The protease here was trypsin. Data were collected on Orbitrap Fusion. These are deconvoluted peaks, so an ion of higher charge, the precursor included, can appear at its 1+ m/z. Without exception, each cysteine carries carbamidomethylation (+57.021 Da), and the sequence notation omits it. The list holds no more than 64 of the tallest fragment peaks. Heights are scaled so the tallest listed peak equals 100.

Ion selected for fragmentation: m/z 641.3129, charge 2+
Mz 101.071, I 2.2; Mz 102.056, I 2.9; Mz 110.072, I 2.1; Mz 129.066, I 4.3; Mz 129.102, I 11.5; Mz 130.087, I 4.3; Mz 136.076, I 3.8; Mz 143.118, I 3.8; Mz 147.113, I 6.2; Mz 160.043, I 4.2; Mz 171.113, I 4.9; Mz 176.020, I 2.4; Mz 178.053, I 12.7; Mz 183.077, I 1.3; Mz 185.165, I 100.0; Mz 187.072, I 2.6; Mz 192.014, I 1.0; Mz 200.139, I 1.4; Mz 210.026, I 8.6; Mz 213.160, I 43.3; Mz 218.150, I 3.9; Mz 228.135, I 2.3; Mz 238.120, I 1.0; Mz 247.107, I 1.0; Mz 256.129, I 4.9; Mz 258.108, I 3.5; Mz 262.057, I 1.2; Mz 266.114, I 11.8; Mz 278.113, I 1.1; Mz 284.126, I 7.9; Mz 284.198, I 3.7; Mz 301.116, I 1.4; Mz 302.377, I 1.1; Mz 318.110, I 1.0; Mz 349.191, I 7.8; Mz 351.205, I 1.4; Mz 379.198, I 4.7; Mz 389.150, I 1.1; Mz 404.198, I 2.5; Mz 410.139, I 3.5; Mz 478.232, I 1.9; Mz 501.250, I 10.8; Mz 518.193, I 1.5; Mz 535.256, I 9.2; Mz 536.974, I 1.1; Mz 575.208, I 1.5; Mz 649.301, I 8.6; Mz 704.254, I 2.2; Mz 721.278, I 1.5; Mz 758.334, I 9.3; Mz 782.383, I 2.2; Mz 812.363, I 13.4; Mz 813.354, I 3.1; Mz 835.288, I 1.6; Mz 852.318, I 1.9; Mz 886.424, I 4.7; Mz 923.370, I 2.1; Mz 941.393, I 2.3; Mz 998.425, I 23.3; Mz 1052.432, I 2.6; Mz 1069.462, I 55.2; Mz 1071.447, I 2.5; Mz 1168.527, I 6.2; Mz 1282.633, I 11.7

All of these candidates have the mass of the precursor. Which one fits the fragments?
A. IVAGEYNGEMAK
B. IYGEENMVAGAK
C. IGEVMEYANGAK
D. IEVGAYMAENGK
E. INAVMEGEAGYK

Best fit: A

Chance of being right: 0.99
Peaks accounted for:
101.071	int(AG-CO)
102.056	imm(E)
129.066	int(AG)
129.102	y1-H2O
130.087	y1-NH3
136.076	imm(Y)
143.118	int(VA-CO)
147.113	y1
171.113	int(VA)
185.165	a2
187.072	int(GE)
200.139	y2-H2O
213.160	b2
218.150	y2
228.135	int(VAG)
258.108	int(AGE)
278.113	int(YN)
284.198	b3
301.116	int(NGE)
318.110	int(GEM)
349.191	y3
389.150	int(GEMA)
478.232	y4
535.256	y5
649.301	y6
812.363	y7
998.425	y9
1052.432	y10-NH3
1069.462	y10
1168.527	y11